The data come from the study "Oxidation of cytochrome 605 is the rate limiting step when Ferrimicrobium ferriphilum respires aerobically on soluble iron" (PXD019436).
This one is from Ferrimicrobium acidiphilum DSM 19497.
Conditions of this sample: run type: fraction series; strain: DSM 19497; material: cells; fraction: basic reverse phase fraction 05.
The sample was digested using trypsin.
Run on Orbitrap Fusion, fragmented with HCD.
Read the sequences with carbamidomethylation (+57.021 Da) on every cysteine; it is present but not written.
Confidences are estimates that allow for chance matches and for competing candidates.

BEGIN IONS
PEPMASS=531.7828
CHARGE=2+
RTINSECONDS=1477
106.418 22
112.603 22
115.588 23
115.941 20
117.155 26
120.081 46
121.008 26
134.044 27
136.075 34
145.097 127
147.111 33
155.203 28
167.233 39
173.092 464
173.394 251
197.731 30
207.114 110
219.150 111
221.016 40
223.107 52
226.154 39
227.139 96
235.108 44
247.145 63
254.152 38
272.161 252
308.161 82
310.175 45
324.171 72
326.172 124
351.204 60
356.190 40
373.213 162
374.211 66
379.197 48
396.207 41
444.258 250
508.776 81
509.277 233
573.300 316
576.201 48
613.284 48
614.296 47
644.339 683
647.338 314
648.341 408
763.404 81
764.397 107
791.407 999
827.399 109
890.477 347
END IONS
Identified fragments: 444.258 y4 | 573.300 y5 +Q(+0.98) | 644.339 y6 +A | 791.407 y7 +F | 396.207 y7 2+ | 890.477 y8 +V | 173.092 b2 +TA | 272.161 b3 +V | 356.190 y3-NH3 | 254.152 b3-H2O | 145.097 a2 | 219.150 int(VF-CO) | 247.145 int(VF) | 120.081 Imm-F
Proposed peptide: TAVFAQ(+0.98)APTR
Confidence: 0.99
Other candidates: none found
PTMs: deamidation on Q6 | Formula: C47H75N13O15 | Theoretical neutral mass: 1061.5506 Da | Intensity explained: 55% | From protein: Uncharacterized protein (FEAC_18150, A0A0D8FT46) | Position in protein: 263-272 | Measured neutral mass: 1061.551 Da | Order not fixed by the main ion series: T1-A2, A7-R10